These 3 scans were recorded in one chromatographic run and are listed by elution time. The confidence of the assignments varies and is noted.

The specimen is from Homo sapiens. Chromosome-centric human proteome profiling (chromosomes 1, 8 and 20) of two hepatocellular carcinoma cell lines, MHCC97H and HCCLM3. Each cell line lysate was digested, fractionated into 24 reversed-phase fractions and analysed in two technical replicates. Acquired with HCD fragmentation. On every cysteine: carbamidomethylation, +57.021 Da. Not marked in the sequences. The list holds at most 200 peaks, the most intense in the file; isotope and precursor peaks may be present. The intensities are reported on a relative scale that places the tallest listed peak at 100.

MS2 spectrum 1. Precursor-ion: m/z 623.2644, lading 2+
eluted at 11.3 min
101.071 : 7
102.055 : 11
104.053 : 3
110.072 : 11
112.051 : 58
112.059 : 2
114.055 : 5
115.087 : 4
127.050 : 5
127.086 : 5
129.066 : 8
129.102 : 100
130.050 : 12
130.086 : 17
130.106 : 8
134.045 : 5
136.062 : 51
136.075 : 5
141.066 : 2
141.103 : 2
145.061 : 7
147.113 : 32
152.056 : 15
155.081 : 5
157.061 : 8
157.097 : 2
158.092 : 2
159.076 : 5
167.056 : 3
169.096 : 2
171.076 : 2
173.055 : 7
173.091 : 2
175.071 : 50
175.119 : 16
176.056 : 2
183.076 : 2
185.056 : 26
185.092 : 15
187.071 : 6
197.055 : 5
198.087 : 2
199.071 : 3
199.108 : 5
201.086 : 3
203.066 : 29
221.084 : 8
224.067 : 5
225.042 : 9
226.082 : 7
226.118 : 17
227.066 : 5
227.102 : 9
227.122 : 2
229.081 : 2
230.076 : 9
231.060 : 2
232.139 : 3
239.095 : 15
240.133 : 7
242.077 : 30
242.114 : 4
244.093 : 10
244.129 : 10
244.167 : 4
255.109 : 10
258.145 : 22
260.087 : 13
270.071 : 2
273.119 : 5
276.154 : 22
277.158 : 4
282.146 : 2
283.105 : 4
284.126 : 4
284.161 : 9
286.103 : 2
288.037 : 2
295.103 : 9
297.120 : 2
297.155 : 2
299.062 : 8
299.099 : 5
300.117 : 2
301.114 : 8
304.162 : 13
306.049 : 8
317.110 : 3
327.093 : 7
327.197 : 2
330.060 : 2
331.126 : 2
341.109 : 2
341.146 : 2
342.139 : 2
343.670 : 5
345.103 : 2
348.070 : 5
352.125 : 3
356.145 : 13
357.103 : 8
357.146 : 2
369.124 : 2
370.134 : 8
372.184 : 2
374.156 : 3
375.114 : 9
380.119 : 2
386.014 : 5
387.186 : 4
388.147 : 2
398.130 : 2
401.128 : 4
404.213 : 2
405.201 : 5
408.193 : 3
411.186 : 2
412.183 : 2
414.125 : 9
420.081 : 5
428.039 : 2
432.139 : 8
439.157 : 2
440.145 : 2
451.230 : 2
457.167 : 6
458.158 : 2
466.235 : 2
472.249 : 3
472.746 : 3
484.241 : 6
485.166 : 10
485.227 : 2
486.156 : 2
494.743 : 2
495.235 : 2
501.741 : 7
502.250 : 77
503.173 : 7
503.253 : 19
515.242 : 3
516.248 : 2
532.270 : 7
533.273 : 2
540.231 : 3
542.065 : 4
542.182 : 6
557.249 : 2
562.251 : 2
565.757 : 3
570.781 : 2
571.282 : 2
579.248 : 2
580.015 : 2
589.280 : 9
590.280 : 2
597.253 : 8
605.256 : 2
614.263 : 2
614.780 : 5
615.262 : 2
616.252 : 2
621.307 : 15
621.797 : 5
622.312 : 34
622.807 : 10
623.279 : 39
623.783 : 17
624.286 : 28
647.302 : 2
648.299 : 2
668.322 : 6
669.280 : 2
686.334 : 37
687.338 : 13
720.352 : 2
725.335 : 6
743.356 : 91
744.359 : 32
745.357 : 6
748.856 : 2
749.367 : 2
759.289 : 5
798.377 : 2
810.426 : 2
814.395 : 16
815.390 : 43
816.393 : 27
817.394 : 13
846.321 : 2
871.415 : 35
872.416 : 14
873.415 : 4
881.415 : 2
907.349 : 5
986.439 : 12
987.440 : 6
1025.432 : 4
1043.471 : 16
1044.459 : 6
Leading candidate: DSGDGAGPSPEEK [almost certain, 99%]
PTMs: none; Precursor mass error: -1.2 ppm; Protein: G-patch domain and KOW motifs-containing protein (GPKOW, Q92917); Residues: 34-46; Taxon: Homo sapiens; Observed mass: 1244.514 Da
Assigned peaks: 101.071 GA-CO internal, 102.055 imm(E), 127.050 SG-H2O internal, 127.086 GP-CO internal, 129.066 GA internal, 129.102 y1-H2O, 130.086 y1-NH3, 130.106 y1-H2O 13C, 145.061 SG internal, 147.113 y1, 155.081 GP internal, 157.097 PS-CO internal, 173.055 GD internal, 175.071 a2, 185.056 b2-H2O, 185.092 PS internal, 199.108 PE-CO internal, 203.066 b2, 226.118 AGP internal, 227.102 PE internal, 227.122 AGP internal 13C, 230.076 GDG internal, 242.077 b3-H2O, 242.114 GPS internal, 244.093 DGA internal, 258.145 y2-H2O, 260.087 b3, 276.154 y2, 277.158 y2 13C, 282.146 PSP internal, 301.114 GDGA internal, 317.110 SGDG internal, 343.670 y6^2, 356.145 PEE internal, 357.103 b4-H2O, 357.146 PEE internal 13C, 372.184 y7^2, 375.114 b4, 387.186 y3-H2O, 405.201 y3, 411.186 PSPE internal, 414.125 b5-H2O, 432.139 b5, 484.241 y4-H2O, 485.166 b6-H2O, 485.227 y4-NH3, 502.250 y4, 503.173 b6, 503.253 y4 13C, 540.231 PSPEE internal, 542.182 b7-H2O, 565.757 y12^2, 589.280 y5, 590.280 y5 13C, 614.263 parent-H2O^2, 668.322 y6-H2O, 686.334 y6, 687.338 y6 13C, 743.356 y7, 744.359 y7 13C, 745.357 y7 13C2, 814.395 y8, 871.415 y9, 872.416 y9 13C, 873.415 y9 13C2, 986.439 y10, 987.440 y10 13C, 1043.471 y11

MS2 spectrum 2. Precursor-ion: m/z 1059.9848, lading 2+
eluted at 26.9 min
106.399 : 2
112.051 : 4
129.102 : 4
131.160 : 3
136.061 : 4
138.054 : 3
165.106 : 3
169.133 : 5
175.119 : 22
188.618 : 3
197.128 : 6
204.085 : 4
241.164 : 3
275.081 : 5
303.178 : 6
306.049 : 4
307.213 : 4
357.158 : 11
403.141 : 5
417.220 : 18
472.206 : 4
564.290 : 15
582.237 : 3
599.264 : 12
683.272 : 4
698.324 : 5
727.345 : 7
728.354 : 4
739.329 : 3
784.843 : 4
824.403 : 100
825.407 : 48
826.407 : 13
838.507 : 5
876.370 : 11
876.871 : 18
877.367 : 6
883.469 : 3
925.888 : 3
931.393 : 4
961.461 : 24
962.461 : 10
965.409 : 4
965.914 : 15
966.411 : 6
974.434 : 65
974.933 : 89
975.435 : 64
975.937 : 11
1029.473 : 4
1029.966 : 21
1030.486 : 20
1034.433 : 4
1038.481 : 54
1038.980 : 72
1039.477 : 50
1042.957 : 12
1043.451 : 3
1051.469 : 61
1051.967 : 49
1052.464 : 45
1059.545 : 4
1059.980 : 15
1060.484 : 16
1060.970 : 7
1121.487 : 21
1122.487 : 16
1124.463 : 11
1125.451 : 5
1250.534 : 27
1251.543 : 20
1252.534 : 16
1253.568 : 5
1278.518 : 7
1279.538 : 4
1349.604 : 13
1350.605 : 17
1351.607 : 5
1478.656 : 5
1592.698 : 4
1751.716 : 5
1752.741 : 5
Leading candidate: [Carbamyl]-KPVCNQVECHPYFNQR [almost certain, 99%]
PTMs: carbamylation on the N-terminus; Precursor mass error: +1.3 ppm; Observed mass: 2117.955 Da
Assigned peaks: 169.133 PV-CO internal, 175.119 y1, 197.128 PV internal, 241.164 a2, 275.081 CN internal, 303.178 y2, 357.158 PVC internal, 403.141 CNQ internal, 417.220 y3, 564.290 y4, 698.324 PVCNQV internal, 727.345 y5, 728.354 y5 13C, 739.329 y11^2, 824.403 y6, 825.407 y6 13C, 826.407 y6 13C2, 876.370 y13^2, 876.871 y13^2 13C, 877.367 y13^2 13C2, 925.888 y14^2, 961.461 y7, 962.461 y7 13C, 965.409 y15-H2O^2, 965.914 y15-NH3^2, 966.411 y15-NH3^2 13C, 974.434 y15^2, 974.933 y15^2 13C, 975.435 y15^2 13C2, 975.937 y15^2 13C3, 1051.469 parent-NH3^2, 1051.967 parent-NH3^2 13C, 1052.464 parent-NH3^2 13C2, 1059.980 parent^2, 1060.484 parent^2 13C, 1121.487 y8, 1122.487 y8 13C, 1250.534 y9, 1251.543 y9 13C, 1278.518 b10-NH3, 1349.604 y10, 1350.605 y10 13C, 1351.607 y10 13C2, 1751.716 y13

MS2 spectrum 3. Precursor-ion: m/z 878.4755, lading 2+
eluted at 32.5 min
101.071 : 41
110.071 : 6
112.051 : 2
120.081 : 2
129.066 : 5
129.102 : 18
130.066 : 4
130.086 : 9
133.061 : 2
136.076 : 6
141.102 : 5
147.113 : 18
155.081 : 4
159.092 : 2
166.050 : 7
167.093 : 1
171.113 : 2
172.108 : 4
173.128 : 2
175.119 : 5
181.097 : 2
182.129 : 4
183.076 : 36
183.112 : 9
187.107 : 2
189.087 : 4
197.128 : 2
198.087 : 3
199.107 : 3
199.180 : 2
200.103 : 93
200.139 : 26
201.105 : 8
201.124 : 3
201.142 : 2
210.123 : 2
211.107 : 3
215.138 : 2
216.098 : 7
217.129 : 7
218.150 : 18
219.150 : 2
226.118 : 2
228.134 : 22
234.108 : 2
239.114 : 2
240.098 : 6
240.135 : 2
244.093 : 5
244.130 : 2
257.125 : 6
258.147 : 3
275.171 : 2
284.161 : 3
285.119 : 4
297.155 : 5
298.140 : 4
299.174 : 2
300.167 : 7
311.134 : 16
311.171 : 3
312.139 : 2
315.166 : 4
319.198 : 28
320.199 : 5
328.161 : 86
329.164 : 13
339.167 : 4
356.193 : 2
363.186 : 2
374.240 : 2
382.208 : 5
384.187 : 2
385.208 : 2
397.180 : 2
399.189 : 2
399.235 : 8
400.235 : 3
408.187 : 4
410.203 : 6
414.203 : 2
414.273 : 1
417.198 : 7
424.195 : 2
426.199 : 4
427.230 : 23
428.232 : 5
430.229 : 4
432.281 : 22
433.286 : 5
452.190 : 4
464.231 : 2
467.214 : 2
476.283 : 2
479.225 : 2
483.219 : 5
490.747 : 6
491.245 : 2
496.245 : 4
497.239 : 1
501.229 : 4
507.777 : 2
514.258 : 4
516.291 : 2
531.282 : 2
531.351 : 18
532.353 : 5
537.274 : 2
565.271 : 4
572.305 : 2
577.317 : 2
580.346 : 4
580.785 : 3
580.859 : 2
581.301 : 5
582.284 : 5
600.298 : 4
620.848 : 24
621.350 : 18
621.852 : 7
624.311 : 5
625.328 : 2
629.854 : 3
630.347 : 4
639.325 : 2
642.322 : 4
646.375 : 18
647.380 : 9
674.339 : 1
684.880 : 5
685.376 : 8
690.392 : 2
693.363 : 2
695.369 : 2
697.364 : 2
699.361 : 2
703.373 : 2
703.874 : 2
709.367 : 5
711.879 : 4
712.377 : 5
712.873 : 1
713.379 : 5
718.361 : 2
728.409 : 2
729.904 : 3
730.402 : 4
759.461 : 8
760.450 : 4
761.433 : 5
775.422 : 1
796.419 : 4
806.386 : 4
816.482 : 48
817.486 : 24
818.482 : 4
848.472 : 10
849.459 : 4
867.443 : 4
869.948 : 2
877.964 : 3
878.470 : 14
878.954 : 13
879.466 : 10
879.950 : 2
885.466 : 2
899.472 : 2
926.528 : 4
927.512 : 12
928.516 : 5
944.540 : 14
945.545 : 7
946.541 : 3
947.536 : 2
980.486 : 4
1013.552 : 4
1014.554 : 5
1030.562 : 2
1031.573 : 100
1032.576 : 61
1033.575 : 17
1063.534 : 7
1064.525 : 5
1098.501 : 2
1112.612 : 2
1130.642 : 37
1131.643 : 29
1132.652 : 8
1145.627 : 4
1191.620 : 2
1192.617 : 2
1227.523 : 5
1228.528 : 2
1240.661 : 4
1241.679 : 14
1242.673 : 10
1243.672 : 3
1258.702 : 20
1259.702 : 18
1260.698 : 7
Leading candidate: [Acetyl]-QKAQQVSQGLDVLTAK [more likely than not, 75%] or [Acetyl]-QKQAQVSQGLDVLTAK [less likely, 15%]
Observed mass: 1754.936 Da
Assigned peaks (top candidate): 101.071 imm(Q), 129.102 y1-H2O, 130.086 y1-NH3, 147.113 y1, 171.113 GL internal, 172.108 AQ-CO internal, 187.107 VS internal, 197.128 LT-H2O internal, 198.087 SQ-H2O internal, 200.103 AQ internal, 200.139 y2-H2O, 201.105 AQ internal 13C, 201.124 y2-NH3, 201.142 y2-H2O 13C, 215.138 LT internal, 216.098 SQ internal, 218.150 y2, 228.134 QV internal, 257.125 QQ internal, 297.155 QVS-H2O internal, 299.174 b2, 315.166 QVS internal, 319.198 y3, 320.199 y3 13C, 328.161 AQQ internal, 329.164 AQQ internal 13C, 356.193 QQV internal, 385.208 GLDV internal, 414.273 y4-H2O, 427.230 AQQV internal, 428.232 AQQV internal 13C, 432.281 y4, 433.286 y4 13C, 490.747 b9-NH3^2, 491.245 b9-NH3^2 13C, 507.777 y10-NH3^2, 516.291 y10^2, 531.351 y5, 532.353 y5 13C, 620.848 y12-H2O^2, 621.350 y12-H2O^2 13C, 621.852 y12-H2O^2 13C2, 629.854 y12^2, 646.375 y6, 647.380 y6 13C, 684.880 y13-H2O^2, 685.376 y13-NH3^2, 759.461 y7, 796.419 b15-H2O^2, 816.482 y8, 817.486 y8 13C, 926.528 y9-H2O, 927.512 y9-NH3, 928.516 y9-NH3 13C, 944.540 y9, 945.545 y9 13C, 946.541 y9 13C2, 980.486 b9-NH3, 1014.554 y10-NH3, 1031.573 y10, 1032.576 y10 13C, 1033.575 y10 13C2, 1130.642 y11, 1131.643 y11 13C, 1132.652 y11 13C2, 1241.679 y12-NH3, 1242.673 y12-NH3 13C, 1243.672 y12-NH3 13C2, 1258.702 y12, 1259.702 y12 13C, 1260.698 y12 13C2